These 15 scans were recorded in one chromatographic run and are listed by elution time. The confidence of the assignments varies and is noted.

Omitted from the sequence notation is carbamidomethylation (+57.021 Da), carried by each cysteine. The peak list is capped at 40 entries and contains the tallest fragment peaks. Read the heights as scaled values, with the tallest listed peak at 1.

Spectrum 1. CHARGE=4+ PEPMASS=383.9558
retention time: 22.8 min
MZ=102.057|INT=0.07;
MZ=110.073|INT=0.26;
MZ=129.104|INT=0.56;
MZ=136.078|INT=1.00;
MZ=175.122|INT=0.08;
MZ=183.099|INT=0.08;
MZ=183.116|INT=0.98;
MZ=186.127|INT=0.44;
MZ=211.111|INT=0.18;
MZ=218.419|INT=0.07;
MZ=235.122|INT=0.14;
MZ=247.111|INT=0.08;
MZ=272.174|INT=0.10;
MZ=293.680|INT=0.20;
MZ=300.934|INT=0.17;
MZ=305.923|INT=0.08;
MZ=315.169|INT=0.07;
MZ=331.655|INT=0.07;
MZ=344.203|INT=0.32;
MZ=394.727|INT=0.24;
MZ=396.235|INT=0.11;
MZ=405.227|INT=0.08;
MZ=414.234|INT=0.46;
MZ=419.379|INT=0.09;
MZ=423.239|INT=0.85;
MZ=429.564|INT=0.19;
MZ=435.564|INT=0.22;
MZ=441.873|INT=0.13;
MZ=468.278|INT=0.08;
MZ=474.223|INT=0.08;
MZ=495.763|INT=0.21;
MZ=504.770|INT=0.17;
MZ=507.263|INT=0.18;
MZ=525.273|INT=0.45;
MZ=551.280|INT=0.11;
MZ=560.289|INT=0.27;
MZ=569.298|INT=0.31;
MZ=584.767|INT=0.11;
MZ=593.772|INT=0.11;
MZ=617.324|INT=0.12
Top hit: EVGKE[Dehydrated]YGTTTGRPR - 70%; E[Dehydrated]VGKEYGTTTGRPR - 20%
These differ only in where the modification sits.
Fragment ions (top candidate): 102.06 (a1); 136.08 (imm Y); 175.12 (y1); 186.13 (internal GK); 211.11 (b2-H2O); 272.17 (y2); 293.68 (y5 2+); 344.20 (y6 2+); 394.73 (y7 2+); 396.24 (b4-H2O); 414.23 (b4); 423.24 (y8 2+); 435.56 (y12 3+); 468.28 (y4-NH3); 495.76 (y9-H2O 2+); 504.77 (y9 2+); 507.26 (b5-H2O); 525.27 (b5); 551.28 (y10-H2O 2+); 560.29 (y10 2+)

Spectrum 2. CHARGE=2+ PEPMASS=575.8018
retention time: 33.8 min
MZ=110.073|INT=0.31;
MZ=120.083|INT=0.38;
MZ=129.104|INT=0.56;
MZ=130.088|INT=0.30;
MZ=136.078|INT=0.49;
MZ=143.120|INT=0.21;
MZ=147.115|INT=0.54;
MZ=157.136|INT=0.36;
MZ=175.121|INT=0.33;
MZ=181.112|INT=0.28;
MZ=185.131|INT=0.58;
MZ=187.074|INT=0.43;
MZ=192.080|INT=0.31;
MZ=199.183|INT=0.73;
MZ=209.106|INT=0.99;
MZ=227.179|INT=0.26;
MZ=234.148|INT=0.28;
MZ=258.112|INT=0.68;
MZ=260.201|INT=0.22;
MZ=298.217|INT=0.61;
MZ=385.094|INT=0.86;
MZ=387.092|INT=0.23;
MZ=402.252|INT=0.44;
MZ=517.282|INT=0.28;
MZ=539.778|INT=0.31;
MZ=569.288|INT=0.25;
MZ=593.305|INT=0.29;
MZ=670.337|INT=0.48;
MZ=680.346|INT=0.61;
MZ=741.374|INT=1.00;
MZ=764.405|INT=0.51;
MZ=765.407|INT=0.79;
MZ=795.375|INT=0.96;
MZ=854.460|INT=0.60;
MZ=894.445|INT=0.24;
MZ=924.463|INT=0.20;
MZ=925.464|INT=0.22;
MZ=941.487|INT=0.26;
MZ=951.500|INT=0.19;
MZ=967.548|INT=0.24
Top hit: AHQNEYFLK selected as M+1 - 99%
Fragment ions: 110.07 (imm H); 120.08 (imm F); 129.10 (y1-H2O); 130.09 (y1-NH3); 136.08 (imm Y); 147.12 (y1); 181.11 (a2); 209.11 (b2); 260.20 (y2); 539.78 (y8 2+); 924.46 (y7-NH3); 925.46 (y7-NH3 13C); 941.49 (y7)

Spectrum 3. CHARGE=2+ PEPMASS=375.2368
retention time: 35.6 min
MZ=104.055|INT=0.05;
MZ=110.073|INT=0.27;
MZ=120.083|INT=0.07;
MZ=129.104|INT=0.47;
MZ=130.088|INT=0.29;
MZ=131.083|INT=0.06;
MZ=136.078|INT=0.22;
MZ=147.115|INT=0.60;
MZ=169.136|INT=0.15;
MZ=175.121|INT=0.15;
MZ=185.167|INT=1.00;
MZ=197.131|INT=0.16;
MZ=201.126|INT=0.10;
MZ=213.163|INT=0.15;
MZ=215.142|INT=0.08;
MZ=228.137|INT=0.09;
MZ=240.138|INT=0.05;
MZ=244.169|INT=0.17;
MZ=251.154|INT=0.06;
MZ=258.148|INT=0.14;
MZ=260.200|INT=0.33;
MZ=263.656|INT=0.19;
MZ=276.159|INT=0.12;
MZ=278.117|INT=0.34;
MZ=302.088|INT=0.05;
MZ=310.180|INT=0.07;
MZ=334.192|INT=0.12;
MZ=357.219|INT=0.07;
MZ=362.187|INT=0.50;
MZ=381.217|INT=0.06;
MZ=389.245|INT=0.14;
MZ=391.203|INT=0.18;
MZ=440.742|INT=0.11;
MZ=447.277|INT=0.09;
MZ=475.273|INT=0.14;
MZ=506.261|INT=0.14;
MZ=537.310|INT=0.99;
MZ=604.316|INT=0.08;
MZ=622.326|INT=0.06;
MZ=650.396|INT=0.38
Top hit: VLGVAYK - 95%
Fragment ions: 129.10 (y1-H2O); 130.09 (y1-NH3); 136.08 (imm Y); 147.12 (y1); 185.17 (a2); 213.16 (b2); 228.14 (internal GVA); 310.18 (y2); 381.22 (y3); 391.20 (internal GVAY); 537.31 (y5); 650.40 (y6)

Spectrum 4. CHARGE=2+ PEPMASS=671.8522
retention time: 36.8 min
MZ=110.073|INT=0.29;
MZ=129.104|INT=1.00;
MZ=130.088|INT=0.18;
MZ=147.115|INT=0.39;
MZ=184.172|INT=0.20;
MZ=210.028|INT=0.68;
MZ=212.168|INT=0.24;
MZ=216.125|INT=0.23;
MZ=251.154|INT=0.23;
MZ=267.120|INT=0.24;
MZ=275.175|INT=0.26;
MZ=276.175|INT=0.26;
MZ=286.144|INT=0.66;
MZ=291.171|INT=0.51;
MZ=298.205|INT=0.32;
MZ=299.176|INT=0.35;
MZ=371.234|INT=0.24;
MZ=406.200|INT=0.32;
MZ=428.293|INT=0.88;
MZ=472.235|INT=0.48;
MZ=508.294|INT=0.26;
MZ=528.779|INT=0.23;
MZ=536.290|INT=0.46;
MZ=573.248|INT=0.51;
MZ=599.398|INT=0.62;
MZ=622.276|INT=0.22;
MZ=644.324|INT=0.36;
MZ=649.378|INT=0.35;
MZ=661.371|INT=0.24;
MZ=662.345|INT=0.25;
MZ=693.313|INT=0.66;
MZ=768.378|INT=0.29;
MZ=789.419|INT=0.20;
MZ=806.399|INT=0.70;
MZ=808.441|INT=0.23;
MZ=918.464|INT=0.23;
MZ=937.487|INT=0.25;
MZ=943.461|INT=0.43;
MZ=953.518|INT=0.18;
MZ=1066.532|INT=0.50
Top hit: LGDIHLATDDGSK selected as M+1 - 90%
Fragment ions: 110.07 (imm H); 129.10 (y1-H2O); 130.09 (y1-NH3); 147.12 (y1); 251.15 (internal IH); 286.14 (b3); 291.17 (y3); 406.20 (y4); 472.24 (y9 2+); 508.29 (a5); 528.78 (y10 2+); 536.29 (b5); 622.28 (y6); 649.38 (b6); 662.35 (precursor-H2O 2+); 693.31 (y7); 806.40 (y8); 943.46 (y9)

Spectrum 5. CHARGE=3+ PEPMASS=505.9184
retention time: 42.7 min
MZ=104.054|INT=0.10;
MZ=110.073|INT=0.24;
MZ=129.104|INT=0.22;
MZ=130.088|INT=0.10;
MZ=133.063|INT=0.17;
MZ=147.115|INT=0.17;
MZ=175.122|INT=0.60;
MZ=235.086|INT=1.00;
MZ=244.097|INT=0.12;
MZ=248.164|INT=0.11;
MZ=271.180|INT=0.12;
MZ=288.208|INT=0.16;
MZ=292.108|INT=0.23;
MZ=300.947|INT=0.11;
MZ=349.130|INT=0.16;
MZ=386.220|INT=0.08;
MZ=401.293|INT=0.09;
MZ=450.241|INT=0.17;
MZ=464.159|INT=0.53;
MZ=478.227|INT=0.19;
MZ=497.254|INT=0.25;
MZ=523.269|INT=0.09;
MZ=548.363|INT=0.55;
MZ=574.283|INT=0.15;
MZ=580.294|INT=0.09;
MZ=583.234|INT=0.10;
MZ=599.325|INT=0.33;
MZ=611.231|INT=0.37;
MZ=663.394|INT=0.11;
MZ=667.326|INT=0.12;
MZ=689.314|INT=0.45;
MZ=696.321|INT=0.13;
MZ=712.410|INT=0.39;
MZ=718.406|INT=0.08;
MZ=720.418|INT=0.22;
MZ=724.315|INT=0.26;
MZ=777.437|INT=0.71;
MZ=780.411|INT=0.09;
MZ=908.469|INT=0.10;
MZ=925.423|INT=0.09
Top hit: PGWHIECSVMATK - 85%
Fragment ions: 104.05 (imm M); 110.07 (imm H); 129.10 (y1-H2O); 130.09 (y1-NH3); 147.12 (y1); 248.16 (y2); 450.24 (y4); 478.23 (b4); 925.42 (y8)

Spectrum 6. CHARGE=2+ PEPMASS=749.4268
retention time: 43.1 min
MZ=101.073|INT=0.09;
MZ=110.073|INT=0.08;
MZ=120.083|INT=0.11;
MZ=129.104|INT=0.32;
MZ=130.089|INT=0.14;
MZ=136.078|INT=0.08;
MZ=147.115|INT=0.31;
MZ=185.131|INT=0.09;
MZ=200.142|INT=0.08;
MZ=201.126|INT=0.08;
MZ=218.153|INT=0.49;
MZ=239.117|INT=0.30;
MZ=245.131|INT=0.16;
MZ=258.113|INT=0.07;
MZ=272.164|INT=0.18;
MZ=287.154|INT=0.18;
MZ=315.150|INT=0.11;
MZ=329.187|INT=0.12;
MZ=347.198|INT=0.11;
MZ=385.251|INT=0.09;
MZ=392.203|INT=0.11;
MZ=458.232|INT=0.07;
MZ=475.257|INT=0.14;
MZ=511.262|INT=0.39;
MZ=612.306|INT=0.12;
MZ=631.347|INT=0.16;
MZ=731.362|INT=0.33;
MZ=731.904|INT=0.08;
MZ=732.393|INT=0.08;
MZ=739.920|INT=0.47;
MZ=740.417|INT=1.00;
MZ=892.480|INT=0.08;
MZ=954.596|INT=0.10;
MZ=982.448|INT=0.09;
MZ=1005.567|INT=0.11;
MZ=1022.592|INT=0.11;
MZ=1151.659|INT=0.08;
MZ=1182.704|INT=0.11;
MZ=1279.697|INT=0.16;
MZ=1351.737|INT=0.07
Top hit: QWIDRPLIQEAK selected as M+1 - 90%
Fragment ions: 101.07 (a1); 129.10 (y1-H2O); 130.09 (y1-NH3); 147.12 (y1); 200.14 (y2-H2O); 201.13 (y2-NH3); 218.15 (y2); 258.11 (internal QE); 287.15 (a2); 315.15 (b2); 329.19 (y3-H2O); 347.20 (y3); 458.23 (y4-NH3); 475.26 (y4); 631.35 (b10-H2O 2+); 739.92 (precursor-H2O 2+); 740.42 (precursor-NH3 2+); 892.48 (b7-NH3); 1005.57 (b8-NH3); 1022.59 (b8); 1182.70 (y10); 1279.70 (b10)

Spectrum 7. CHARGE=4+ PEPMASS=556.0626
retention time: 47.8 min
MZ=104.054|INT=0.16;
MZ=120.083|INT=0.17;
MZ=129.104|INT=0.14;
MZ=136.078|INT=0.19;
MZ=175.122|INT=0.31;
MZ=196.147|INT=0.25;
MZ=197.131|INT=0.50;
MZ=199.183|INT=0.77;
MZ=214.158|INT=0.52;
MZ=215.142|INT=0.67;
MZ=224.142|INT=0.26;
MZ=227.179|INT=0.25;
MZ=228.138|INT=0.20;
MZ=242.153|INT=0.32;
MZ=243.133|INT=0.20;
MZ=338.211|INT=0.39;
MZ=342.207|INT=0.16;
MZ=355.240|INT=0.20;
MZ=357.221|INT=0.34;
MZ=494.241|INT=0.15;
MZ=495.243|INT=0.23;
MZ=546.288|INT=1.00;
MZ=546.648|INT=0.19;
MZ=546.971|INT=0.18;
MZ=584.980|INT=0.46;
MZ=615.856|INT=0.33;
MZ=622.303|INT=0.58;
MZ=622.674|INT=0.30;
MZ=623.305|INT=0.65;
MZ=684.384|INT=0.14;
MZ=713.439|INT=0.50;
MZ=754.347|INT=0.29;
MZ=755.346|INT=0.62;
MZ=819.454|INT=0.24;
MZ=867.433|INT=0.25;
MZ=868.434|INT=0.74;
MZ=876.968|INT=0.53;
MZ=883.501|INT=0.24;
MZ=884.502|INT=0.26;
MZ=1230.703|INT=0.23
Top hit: ELLLDAQAHPEKYPNLTIR - 90%
Fragment ions: 136.08 (imm Y); 175.12 (y1); 215.14 (a2); 243.13 (b2); 338.21 (b3-H2O); 342.21 (internal LLD); 357.22 (y6 2+); 584.98 (y15 3+); 615.86 (y10 2+); 622.67 (y16 3+); 684.38 (y11 2+); 713.44 (y6); 819.45 (y14 2+); 876.97 (y15 2+); 1230.70 (y10)

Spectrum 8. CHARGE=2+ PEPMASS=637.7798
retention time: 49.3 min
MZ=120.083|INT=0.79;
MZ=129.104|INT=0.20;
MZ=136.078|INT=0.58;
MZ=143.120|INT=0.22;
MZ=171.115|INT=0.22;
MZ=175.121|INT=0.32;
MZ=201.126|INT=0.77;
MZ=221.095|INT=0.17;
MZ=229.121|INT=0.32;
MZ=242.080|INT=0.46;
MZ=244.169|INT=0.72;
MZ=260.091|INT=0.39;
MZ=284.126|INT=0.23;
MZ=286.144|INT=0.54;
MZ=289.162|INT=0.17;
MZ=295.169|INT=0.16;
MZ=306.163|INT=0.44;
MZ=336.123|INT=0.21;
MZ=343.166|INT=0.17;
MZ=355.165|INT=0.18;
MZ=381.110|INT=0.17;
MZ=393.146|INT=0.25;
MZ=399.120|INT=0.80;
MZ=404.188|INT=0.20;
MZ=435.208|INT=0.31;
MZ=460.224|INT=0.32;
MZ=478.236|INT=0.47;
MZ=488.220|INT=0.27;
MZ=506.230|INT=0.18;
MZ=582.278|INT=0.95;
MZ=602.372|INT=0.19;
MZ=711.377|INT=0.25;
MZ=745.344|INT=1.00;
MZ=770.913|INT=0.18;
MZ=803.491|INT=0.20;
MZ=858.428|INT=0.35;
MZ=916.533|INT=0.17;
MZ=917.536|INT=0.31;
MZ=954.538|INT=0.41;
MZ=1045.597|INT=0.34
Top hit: EGN[Deamidated]DLYFEMR - 95%
Fragment ions: 120.08 (imm F); 136.08 (imm Y); 175.12 (y1); 306.16 (y2); 399.12 (b4-H2O); 435.21 (y3); 582.28 (y4); 745.34 (y5); 858.43 (y6)

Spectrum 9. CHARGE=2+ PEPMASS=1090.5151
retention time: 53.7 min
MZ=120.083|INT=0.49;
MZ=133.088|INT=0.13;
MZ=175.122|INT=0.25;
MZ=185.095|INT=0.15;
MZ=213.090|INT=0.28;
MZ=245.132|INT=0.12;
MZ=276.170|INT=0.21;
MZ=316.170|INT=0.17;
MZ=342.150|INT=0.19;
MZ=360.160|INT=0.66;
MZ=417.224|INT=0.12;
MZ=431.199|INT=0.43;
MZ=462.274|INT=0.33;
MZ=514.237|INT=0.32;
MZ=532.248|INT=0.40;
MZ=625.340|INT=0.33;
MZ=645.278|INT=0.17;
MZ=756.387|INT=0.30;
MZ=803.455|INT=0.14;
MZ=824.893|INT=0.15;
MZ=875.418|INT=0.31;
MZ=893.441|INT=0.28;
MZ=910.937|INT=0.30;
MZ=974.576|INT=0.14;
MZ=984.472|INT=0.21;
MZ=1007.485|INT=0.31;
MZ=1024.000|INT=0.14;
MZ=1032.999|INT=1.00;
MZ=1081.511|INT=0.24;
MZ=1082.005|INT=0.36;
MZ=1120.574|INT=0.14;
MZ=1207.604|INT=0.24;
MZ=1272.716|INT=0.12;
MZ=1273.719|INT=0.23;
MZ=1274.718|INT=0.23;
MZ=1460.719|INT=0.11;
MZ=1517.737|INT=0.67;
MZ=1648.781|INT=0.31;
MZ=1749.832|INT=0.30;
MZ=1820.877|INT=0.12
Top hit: DPFATMGN[Ammonia-loss]GVSLNHMYSVTR - 70%
Fragment ions: 120.08 (imm F); 175.12 (y1); 185.10 (a2); 213.09 (b2); 245.13 (internal PF); 276.17 (y2); 316.17 (internal PFA); 342.15 (b3-H2O); 360.16 (b3); 431.20 (b4); 462.27 (y4); 514.24 (b5-H2O); 532.25 (b5); 625.34 (y5); 645.28 (b6-H2O); 756.39 (y6); 824.89 (y15 2+); 875.42 (y16 2+); 893.44 (y7); 910.94 (y17 2+); 984.47 (y18 2+); 1007.49 (y8); 1024.00 (y19-H2O 2+); 1033.00 (y19 2+); 1081.51 (precursor-H2O 2+); 1082.01 (precursor-NH3 2+); 1120.57 (y9); 1207.60 (y10); 1460.72 (y13); 1517.74 (y14); 1648.78 (y15); 1749.83 (y16); 1820.88 (y17)

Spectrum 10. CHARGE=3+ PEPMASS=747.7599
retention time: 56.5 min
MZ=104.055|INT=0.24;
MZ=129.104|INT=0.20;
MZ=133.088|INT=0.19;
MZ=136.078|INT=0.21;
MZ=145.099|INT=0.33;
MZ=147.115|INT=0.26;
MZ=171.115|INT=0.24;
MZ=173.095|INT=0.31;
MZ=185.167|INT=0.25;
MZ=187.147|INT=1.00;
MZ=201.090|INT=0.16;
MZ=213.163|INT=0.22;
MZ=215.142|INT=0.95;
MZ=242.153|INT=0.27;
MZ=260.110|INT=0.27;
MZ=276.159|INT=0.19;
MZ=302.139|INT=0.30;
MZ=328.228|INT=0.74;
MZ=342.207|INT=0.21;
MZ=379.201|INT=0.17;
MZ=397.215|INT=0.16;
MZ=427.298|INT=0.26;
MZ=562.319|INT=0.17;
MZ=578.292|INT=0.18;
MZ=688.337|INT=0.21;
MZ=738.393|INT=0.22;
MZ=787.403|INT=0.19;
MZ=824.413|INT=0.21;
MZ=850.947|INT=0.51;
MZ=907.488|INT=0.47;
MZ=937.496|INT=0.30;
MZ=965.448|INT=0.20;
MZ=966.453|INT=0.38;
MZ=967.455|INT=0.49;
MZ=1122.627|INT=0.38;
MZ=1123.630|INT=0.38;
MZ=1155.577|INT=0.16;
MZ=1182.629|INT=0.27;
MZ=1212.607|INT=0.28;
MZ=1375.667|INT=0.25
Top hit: TILVLGGAGYIGSHGVDQLIEK selected as M+1 - 90%
Fragment ions: 129.10 (y1-H2O); 136.08 (imm Y); 147.12 (y1); 187.15 (a2); 215.14 (b2); 276.16 (y2); 328.23 (b3); 427.30 (b4); 850.95 (y17 2+); 907.49 (y18 2+); 1182.63 (y11)

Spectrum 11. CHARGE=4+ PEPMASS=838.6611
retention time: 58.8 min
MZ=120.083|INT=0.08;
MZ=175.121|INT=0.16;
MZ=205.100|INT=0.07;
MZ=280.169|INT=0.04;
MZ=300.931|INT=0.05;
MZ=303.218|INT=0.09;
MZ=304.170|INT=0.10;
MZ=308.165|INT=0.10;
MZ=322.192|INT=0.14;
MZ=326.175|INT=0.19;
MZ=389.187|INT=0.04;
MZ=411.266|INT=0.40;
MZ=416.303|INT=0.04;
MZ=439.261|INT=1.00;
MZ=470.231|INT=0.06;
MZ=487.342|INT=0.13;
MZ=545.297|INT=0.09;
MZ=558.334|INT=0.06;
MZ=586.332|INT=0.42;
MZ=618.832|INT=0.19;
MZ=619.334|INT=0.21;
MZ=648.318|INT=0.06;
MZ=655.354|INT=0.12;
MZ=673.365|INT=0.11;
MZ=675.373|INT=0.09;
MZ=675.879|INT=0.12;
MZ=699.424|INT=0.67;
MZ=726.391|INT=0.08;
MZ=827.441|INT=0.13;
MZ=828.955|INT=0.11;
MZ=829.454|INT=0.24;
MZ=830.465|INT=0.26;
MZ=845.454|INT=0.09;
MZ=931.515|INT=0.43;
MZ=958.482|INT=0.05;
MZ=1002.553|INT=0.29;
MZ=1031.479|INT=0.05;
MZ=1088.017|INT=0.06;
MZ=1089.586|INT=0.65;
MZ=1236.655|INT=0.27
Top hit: FGVIEGLMTTIHAYTGDQM[Oxidation]TLDGPHPGGDFR selected as M+2 - 35%; FGVIEGLM[Oxidation]TTIHAYTGDQMTLDGPHPGGDFR selected as M+2 - 25%
These differ only in where the modification sits.
Fragment ions (top candidate): 120.08 (imm F); 175.12 (y1); 205.10 (b2); 304.17 (b3); 322.19 (y2); 470.23 (y9 2+); 648.32 (y6)

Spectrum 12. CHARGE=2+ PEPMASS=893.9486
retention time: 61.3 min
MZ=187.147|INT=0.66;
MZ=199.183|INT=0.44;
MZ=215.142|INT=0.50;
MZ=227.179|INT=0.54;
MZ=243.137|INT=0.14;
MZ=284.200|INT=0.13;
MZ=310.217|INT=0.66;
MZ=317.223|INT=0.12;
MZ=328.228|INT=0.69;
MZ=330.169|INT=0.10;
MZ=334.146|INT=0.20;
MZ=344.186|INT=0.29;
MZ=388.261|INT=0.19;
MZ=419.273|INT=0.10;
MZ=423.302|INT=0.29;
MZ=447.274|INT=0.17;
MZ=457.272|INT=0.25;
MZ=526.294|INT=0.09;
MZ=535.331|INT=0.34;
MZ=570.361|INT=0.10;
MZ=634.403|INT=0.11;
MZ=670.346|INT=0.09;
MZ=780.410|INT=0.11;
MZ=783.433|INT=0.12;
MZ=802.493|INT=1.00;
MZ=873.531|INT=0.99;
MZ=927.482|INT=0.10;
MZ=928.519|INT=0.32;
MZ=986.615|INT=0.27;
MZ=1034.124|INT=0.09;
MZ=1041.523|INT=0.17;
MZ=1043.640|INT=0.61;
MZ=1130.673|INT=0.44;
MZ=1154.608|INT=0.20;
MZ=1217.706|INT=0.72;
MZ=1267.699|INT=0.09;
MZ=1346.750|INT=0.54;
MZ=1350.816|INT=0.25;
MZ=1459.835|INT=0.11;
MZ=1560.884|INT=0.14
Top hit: DNTGMILNFALNYGSR selected as M+1 - 80%
Fragment ions: 780.41 (y7); 927.48 (y8); 1041.52 (y9); 1154.61 (y10); 1267.70 (y11)

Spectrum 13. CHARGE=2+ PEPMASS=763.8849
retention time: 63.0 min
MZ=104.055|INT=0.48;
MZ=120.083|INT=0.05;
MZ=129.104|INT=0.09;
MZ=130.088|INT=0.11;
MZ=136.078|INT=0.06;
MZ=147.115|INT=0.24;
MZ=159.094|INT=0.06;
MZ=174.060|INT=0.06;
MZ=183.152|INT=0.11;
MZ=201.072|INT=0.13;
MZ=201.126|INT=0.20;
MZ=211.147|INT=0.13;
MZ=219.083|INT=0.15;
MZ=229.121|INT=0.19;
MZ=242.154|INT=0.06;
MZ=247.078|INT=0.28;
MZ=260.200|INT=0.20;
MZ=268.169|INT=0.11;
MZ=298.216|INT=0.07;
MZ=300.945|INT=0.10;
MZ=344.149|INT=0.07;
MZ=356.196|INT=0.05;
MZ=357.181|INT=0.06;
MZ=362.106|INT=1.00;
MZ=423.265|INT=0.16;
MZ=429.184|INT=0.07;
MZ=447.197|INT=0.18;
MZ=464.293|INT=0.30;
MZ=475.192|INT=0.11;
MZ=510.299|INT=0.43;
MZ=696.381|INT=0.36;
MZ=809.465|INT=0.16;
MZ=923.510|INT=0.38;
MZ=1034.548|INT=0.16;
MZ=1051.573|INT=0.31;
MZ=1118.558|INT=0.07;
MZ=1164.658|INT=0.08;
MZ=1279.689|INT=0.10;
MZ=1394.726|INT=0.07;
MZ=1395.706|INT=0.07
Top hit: MDDLQNLWSYLK selected as M+1 - 99%
Fragment ions: 104.06 (imm M); 129.10 (y1-H2O); 130.09 (y1-NH3); 136.08 (imm Y); 147.12 (y1); 159.09 (imm W); 201.13 (internal DL-CO); 219.08 (a2); 229.12 (internal DL); 242.15 (internal LQ); 247.08 (b2); 260.20 (y2); 344.15 (internal DDL); 356.20 (internal LQN); 357.18 (internal DLQ); 362.11 (b3); 423.27 (y3); 447.20 (a4); 475.19 (b4); 510.30 (y4); 696.38 (y5); 809.47 (y6); 923.51 (y7); 1034.55 (y8-NH3); 1051.57 (y8); 1164.66 (y9); 1279.69 (y10); 1394.73 (y11)

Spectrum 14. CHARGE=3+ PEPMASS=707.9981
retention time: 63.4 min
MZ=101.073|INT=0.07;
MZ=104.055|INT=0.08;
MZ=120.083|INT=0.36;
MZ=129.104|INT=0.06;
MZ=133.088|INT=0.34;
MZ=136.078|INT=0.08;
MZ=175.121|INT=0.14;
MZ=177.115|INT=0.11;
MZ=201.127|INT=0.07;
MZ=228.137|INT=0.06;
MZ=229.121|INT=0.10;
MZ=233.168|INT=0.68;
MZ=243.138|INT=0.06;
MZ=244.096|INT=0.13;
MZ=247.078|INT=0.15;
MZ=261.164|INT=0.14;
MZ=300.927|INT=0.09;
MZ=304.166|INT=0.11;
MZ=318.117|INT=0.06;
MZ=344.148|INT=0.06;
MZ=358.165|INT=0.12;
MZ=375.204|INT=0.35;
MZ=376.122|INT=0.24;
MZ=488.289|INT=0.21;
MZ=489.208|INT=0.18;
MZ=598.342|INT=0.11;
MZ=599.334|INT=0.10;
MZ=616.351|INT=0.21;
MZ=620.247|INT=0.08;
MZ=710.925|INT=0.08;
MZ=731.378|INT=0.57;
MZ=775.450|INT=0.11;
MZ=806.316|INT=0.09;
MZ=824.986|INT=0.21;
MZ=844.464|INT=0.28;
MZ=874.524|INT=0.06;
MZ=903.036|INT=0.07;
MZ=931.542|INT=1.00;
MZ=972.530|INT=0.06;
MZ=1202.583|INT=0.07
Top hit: MDELMADLDDQLDQIAER selected as M+1 - 99%
Fragment ions: 101.07 (imm Q); 104.06 (imm M); 175.12 (y1); 201.13 (internal DL-CO); 229.12 (internal DL); 243.14 (internal EL); 244.10 (internal DQ); 247.08 (b2); 304.17 (y2); 318.12 (internal MAD); 344.15 (internal DLD); 358.17 (internal DEL); 375.20 (y3); 376.12 (b3); 488.29 (y4); 489.21 (b4); 598.34 (y5-H2O); 616.35 (y5); 620.25 (b5); 731.38 (y6); 806.32 (b7); 844.46 (y7); 972.53 (y8); 1202.58 (y10)

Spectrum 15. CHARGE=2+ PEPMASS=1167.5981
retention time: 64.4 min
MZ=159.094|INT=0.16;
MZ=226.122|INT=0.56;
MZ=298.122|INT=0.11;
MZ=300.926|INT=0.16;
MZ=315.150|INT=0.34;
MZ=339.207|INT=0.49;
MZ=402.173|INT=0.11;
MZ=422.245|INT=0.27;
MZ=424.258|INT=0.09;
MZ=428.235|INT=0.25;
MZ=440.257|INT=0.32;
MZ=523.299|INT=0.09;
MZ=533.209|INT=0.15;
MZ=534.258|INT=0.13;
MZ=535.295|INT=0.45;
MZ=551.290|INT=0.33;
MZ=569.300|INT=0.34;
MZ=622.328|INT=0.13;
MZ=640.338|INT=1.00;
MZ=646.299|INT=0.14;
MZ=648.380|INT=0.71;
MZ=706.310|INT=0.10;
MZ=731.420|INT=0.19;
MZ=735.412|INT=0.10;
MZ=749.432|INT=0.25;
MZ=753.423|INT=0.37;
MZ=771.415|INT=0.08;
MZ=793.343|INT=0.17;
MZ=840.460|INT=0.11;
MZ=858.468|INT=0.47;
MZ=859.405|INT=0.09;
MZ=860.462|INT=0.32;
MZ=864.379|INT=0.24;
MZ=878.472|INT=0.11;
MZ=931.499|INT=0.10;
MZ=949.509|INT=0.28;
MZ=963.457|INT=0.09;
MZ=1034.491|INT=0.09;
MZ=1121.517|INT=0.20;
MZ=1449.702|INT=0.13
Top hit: WQLLTEITNLSAVASGDGDQSK selected as M+1 - 90%
Fragment ions: 159.09 (imm W); 298.12 (b2-NH3); 315.15 (b2); 428.24 (b3); 534.26 (y5); 706.31 (y7); 771.42 (b6); 793.34 (y8); 864.38 (y9); 963.46 (y10); 1034.49 (y11); 1121.52 (y12); 1449.70 (y15)

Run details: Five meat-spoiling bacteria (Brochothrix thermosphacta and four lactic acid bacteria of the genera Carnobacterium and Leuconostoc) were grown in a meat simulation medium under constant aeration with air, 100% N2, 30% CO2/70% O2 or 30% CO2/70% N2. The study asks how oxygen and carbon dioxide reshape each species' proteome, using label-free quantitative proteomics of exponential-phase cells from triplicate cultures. Experimental condition: material: bacterial cells; medium: meat simulation medium; time: exponential growth phase. The digestion used trypsin. Peptides were fragmented with HCD and the spectra were recorded on Q Exactive HF-X.